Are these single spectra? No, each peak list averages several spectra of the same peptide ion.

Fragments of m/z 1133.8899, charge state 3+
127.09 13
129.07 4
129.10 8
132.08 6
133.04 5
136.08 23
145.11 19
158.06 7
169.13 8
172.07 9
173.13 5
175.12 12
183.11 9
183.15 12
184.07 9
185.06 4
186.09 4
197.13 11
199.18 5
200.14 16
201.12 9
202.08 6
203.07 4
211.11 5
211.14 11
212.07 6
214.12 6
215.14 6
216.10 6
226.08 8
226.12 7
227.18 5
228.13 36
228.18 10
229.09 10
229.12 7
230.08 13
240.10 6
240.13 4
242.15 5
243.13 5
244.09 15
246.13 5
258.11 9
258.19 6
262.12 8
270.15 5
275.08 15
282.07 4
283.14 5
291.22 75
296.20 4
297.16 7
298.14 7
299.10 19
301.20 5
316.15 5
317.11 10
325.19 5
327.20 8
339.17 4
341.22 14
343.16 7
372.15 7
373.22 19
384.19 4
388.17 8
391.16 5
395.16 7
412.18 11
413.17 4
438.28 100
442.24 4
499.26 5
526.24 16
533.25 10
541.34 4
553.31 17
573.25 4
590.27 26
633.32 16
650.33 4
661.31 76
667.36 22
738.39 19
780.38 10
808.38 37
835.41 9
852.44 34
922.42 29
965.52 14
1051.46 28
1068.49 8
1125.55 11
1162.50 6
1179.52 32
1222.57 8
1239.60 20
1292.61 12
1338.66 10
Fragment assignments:
- y1, 291.22
- y2, 438.28
- y3, 553.31
- y4, 667.36
- y5, 738.39
- y6, 852.44
- y7, 965.52
- y8, 1125.55
- y9, 1239.60
- y10, 1338.66
- b1, 258.19
- b2, 373.22
- b3, 533.25
- b4, 590.27
- b5, 661.31
- b6, 808.38
- b7, 922.42
- b8, 1051.46
- b9, 1179.52
- b10, 1292.61
- y4-NH3, 650.33
- y6-NH3, 835.41
- y9-NH3, 1222.57
- b9-NH3, 1162.50
- a5, 633.32
- a6, 780.38
- internal GA, 129.07
- internal SL-CO, 173.13
- internal SL-H2O, 183.11
- internal DS-H2O, 185.06
- internal NA, 186.09
- internal LL-CO, 199.18
- internal IN-CO, 200.14
- internal SL, 201.12
- internal ND-CO, 202.08
- internal DS, 203.07
- internal VN, 214.12
- internal NE-CO, 216.10
- internal NE-H2O, 226.08
- internal LL, 227.18
- internal IN, 228.13
- internal ND, 230.08
- internal EQ-H2O, 240.10
- internal QI, 242.15
- internal NE, 244.09
- internal EQ, 258.11
- internal FN, 262.12
- internal NC(cam), 275.08
- internal DSL-H2O, 298.14
- internal NDS-H2O, 299.10
- internal DSL, 316.15
- internal NDS, 317.11
- internal NLV, 327.20
- internal LLN, 341.22
- internal IND, 343.16
- internal NEQ, 372.15
- internal NC(cam)I, 388.17
- internal FNE, 391.16
- imm. C(cam), 133.04
- whole tag, 145.11
Putative IDs: {"(itraq4)-LDC(cam)GAFNEQINDSLLNLVNC(cam)INANDFK(itraq4)": "near certain"}
PTMs: an iTRAQ 4-plex tag on the N-terminus, carbamidomethylation on C3, carbamidomethylation on C20 and an iTRAQ 4-plex tag on K27 | Molecular formula: C140[13C]6H231N39[15N]2O48S2 | Calculated mass: 3398.6479 Da | Residues whose order the peaks leave open: N11-L17

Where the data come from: Biological source: Plasmodium falciparum. Fragmented using HCD.